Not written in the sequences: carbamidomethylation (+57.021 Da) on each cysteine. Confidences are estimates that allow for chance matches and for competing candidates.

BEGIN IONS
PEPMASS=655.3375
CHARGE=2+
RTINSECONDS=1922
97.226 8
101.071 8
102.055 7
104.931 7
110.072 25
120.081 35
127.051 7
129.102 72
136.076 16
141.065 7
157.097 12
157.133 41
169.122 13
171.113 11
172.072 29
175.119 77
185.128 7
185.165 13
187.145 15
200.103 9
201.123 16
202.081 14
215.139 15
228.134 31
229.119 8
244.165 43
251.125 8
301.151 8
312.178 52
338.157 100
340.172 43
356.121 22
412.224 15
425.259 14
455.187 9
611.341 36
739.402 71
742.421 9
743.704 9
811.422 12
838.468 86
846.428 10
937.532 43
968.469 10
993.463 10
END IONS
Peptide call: GNSNVVQWLHR
Conf.: probable
Explained intensity: 47%
From protein: Glutathione S-transferase domain protein (MXAN_0864, Q1DDZ8)
Protein positions: 181-191
Taxon: Myxococcus xanthus
Neutral mass: 1308.660 Da
Order not fixed by the main ion series: G1-N2, S3-N4
Identified fragments: 175.12 y1, 312.18 y2, 425.26 y3, 611.34 y4, 739.40 y5, 838.47 y6, 937.53 y7, 172.07 b2, 356.12 b4-17, 455.19 b5-17, 202.08 NS internal, 228.13 VQ internal, 301.15 SNV internal, 101.07 imm(Q), 110.07 imm(H)

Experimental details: This sample is of Myxococcus xanthus DK 1622 origin. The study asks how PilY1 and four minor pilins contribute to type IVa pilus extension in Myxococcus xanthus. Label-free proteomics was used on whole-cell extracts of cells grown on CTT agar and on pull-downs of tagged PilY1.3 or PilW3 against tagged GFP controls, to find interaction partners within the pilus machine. Experimental condition: strain: DK1622 derivative. The peptides come from proteins digested with trypsin. MS/MS acquired on Q Exactive.